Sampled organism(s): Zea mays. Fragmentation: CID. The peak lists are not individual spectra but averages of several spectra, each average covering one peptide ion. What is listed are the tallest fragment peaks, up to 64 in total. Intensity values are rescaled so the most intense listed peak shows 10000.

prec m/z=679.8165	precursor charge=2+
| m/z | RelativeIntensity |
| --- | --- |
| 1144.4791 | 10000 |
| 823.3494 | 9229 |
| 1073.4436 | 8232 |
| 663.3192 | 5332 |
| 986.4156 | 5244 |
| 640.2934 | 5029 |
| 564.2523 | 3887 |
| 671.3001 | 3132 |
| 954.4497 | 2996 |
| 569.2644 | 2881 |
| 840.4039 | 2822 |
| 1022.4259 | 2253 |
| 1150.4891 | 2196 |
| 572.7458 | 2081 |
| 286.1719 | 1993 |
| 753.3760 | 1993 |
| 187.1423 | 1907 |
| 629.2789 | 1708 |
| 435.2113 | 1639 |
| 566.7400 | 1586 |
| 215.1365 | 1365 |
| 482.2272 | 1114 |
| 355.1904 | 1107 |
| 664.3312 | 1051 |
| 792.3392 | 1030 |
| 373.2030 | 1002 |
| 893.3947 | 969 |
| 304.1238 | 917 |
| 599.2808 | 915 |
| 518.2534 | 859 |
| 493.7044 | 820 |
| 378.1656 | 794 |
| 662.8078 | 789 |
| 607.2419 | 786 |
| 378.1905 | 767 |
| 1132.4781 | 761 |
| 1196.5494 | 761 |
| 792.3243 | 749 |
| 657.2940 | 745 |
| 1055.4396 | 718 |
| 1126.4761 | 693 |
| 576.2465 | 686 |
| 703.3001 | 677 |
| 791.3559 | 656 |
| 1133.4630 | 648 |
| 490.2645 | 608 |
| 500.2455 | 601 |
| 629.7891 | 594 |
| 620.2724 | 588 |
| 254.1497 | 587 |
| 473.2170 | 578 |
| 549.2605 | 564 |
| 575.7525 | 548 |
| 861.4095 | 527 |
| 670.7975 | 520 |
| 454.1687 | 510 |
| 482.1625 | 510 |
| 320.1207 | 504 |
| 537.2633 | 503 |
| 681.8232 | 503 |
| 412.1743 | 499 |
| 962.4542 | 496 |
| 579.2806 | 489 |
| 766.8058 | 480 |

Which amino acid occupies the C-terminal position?
K, that is, lysine.

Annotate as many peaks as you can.
378.19 y4, 435.21 y5, 564.25 y6, 663.32 y7, 823.35 y8, 412.17 y8++, 986.42 y9, 493.70 y9++, 1073.44 y10, 1144.48 y11, 572.75 y11++, 629.28 y12++, 215.14 b2, 286.17 b3, 373.20 b4, 1055.44 y10-H2O, 1126.48 y11-H2O, 620.27 y12-H2O++, 355.19 b4-H2O, 518.25 b5-H2O, 187.14 a2, 670.80 prec-H2O++, 671.30 prec-NH3++, 482.16 int. ASYC[Carbamidomethyl], 629.79 y12++ isotope, 664.33 y7 isotope

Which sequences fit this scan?
1. TLASYC[Carbamidomethyl]VEGGSSK, 99%

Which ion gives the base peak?
Peak m/z 1144.4791 -> y11: the last 11 residues (ASYCVEGGSSK), charge 1+.